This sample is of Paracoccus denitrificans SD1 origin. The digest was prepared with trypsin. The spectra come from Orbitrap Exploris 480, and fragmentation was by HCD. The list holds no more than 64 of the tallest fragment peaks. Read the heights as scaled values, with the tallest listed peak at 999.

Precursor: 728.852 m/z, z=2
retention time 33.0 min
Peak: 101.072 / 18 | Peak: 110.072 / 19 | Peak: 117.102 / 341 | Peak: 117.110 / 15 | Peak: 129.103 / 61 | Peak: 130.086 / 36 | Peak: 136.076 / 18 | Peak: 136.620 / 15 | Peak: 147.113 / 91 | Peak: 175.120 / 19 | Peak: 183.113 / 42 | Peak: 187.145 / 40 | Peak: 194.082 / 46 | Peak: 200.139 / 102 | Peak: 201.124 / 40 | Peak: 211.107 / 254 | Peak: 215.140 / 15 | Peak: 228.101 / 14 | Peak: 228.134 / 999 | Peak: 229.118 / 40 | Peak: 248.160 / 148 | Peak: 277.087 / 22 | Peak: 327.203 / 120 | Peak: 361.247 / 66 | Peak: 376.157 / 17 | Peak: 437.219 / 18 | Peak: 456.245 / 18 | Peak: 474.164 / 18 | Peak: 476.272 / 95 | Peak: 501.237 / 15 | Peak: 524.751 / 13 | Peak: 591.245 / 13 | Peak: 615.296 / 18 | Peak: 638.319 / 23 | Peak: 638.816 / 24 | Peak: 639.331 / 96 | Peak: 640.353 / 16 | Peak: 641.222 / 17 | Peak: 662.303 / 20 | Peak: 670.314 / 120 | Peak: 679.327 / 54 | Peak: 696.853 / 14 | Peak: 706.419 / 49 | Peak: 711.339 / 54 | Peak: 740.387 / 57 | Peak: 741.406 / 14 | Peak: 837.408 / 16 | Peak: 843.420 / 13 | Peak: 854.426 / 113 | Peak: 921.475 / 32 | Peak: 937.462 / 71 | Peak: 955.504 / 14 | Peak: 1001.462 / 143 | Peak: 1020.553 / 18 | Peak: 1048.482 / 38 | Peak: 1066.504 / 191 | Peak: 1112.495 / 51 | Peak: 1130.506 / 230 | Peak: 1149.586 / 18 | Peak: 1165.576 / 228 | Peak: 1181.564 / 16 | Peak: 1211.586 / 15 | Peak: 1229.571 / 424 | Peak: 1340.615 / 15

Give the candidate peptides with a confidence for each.
VQVEM[Oxidation]NTYDLTK [0.99]

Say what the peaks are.
imm(Q) = 101.072, y1-H2O = 129.103, y1-NH3 = 130.086, imm(Y) = 136.076, y1 = 147.113, int LT-CO = 187.145, a2 = 200.139, int VE-CO = 201.124, b2-NH3 = 211.107, int LT = 215.140, b2 = 228.134, int VE = 229.118, y2 = 248.160, int EM[Oxidation] = 277.087, b3 = 327.203, y3 = 361.247, int VEM[Oxidation] = 376.157, b4 = 456.245, y4 = 476.272, y8^2 = 501.237, y10^2 = 615.296, y5 = 639.331, y11-H2O^2 = 670.314, y11^2 = 679.327, precursor-CH4SO^2 = 696.853, y6 = 740.387, y7-NH3 = 837.408, y7 = 854.426, y8-CH4SO = 937.462, y8 = 1001.462, y9-CH4SO = 1066.504, y9-H2O = 1112.495, y9 = 1130.506, y10-CH4SO = 1165.576, y10 = 1229.571, y11-NH3 = 1340.615

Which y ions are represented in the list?
y1, y2, y3, y4, y5, y6, y7, y8, y9, y10 and y11.